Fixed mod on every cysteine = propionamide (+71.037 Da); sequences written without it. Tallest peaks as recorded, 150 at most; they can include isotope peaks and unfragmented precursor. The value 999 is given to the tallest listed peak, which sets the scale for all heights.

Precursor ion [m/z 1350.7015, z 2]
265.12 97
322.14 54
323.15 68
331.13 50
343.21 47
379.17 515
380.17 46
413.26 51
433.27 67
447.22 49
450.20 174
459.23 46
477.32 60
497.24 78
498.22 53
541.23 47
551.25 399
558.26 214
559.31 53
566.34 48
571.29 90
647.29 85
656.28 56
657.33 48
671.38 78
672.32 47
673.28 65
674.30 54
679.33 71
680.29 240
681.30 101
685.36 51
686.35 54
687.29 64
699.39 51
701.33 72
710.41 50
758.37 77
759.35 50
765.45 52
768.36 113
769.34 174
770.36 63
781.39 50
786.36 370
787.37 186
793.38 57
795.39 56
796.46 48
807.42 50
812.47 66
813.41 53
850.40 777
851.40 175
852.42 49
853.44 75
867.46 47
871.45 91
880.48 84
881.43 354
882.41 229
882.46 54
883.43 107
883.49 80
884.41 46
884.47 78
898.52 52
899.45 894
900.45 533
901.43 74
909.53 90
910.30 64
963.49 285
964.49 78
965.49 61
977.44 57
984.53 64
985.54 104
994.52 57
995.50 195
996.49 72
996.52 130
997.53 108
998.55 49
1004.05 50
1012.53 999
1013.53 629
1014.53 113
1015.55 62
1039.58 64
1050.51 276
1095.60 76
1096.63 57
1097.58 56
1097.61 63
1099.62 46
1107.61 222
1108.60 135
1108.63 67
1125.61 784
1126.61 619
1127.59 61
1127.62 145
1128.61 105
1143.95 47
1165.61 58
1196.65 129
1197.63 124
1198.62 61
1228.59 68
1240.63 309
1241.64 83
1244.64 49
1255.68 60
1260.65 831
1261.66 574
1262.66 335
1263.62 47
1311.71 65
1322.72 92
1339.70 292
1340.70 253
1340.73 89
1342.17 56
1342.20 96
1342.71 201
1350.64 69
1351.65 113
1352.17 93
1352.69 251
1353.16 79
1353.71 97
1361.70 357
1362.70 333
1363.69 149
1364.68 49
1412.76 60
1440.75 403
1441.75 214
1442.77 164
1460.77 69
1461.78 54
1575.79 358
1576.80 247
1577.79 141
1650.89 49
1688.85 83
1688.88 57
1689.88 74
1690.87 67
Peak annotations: y2 at 265.12; y3 at 322.14; y4 at 379.17; y5 at 450.20; y6 at 551.25; y7 at 680.29; y8 at 793.38; y9 at 850.40; y10 at 963.49; y11 at 1050.51; y13 at 1260.65; y14 at 1361.70; y15 at 1460.77; y16 at 1575.79; y17 at 1688.88; b3 at 331.13; b5 at 558.26; b6 at 673.28; b7 at 786.36; b8 at 899.45; b9 at 1012.53; b10 at 1125.61; b11 at 1240.63; b12 at 1339.70; b13 at 1440.75; b15 at 1650.89; y13-64 at 1196.65; b5-17 at 541.23; b7-18 at 768.36; b7-17 at 769.34; b8-18 at 881.43; b8-17 at 882.41; b9-18 at 994.52; b9-17 at 995.50; b10-18 at 1107.61; b10-17 at 1108.60; a7 at 758.37; a8 at 871.45; a9 at 984.53; a10 at 1097.61; a12 at 1311.71; a13 at 1412.76; prec-17^2 at 1342.20; y4 isotope at 380.17; y7 isotope at 681.30; b7 isotope at 787.37; y9 isotope at 851.40; b8 isotope at 900.45; y10 isotope at 964.49; y10 2nd isotope at 965.49; b9 isotope at 1013.53; b9 2nd isotope at 1014.53; b10 isotope at 1126.61; b10 2nd isotope at 1127.62; b10 3rd isotope at 1128.61; b11 isotope at 1241.64; y13 isotope at 1261.66; y13 2nd isotope at 1262.66; b12 isotope at 1340.70; y14 isotope at 1362.70; y14 2nd isotope at 1363.69; b13 isotope at 1441.75; b13 2nd isotope at 1442.77; y16 isotope at 1576.80; y16 2nd isotope at 1577.79; y17 isotope at 1689.88; y17 2nd isotope at 1690.87
Possible identities:
1. SENVQDLLLLDVTPLSLGIETAGGVM[Oxidation] - secure
Modified residues: oxidation on M26; Molecular formula: C117H198N28O42S; Theoretical neutral mass: 2699.3939 Da; Mass error: -2.0 ppm; Share of listed intensity explained: 74%; Bond coverage: 20 of 25; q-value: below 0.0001

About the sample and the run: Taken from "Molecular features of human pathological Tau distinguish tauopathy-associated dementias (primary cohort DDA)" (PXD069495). In terms of species, the sample is from Homo sapiens. Recorded for this sample: material: cerebral cortex; clinical group: chronic traumatic encephalopathy; extract: sarkosyl-insoluble fraction. The protease used was trypsin. Source instrument: timsTOF Pro.